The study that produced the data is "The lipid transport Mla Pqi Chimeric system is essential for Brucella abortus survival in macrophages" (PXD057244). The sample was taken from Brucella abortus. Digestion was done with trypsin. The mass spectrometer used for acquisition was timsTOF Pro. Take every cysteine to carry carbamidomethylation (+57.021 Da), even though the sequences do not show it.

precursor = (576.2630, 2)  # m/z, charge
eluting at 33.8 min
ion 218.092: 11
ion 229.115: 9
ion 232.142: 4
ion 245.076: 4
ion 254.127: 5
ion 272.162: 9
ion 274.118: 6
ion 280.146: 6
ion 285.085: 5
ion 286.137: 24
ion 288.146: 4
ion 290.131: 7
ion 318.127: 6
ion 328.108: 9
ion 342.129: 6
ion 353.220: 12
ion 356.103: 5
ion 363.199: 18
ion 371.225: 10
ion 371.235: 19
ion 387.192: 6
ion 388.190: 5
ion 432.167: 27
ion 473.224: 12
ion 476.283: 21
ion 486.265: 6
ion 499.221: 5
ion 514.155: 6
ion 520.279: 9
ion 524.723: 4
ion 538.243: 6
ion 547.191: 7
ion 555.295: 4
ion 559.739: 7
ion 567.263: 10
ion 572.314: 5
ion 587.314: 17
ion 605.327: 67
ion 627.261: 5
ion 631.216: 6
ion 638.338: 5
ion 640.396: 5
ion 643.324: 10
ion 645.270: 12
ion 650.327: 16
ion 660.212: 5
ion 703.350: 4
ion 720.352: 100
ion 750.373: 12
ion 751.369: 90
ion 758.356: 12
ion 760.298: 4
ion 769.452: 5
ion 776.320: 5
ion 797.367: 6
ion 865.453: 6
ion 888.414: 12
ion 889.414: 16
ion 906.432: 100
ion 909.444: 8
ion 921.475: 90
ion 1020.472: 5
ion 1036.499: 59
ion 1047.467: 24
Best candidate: NMWDEISTR
Match probability: 0.99
Modifications: none | Chemical formula: C48H74N14O17S | Calculated monoisotopic mass: 1150.5077 Da | Precursor error: +3.2 ppm | Backbone bonds with an ion: 5 of 8 | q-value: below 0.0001 | Observed mass: 1150.511 Da
What each peak is: y3 363.199 | y4 476.283 | y5 605.327 | y6 720.352 | y7 906.432 | b3 432.167 | y5-H2O 587.314 | y7-H2O 888.414